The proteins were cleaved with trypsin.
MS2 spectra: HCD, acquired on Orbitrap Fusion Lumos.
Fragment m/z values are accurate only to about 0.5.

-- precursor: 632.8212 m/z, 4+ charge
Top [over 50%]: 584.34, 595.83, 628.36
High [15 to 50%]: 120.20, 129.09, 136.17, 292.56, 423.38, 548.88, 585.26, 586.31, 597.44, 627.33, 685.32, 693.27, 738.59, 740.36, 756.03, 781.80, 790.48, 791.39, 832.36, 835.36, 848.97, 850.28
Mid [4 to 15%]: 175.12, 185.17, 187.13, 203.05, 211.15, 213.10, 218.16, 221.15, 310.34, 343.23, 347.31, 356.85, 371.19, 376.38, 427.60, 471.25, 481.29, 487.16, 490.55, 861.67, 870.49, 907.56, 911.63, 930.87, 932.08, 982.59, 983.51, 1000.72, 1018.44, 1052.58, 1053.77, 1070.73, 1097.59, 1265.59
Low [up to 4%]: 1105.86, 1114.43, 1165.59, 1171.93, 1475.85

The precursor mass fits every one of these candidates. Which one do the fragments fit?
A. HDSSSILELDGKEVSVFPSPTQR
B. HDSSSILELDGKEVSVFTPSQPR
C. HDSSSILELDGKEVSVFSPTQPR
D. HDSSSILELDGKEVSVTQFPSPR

B, sequence HDSSSILELDGKEVSVFTPSQPR. The b and y ions that match come to 16 for A, 19 for B, 16 for C and 14 for D.

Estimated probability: 99%
Fragment matches: imm F = 120.20, y1 = 175.12, y5 2+ = 292.56, y6 2+ = 343.23, y4 = 487.16, y5 = 584.34, y5 isotope = 585.26, b6 = 627.33, p-H2O 4+ = 628.36, y6 = 685.32, b7 = 740.36, b14 2+ = 756.03, b15-H2O 2+ = 790.48, y7 = 832.36, b16 2+ = 848.97, b9 = 982.59, b9 isotope = 983.51, y9 = 1018.44, b10 = 1097.59, b12-NH3 = 1265.59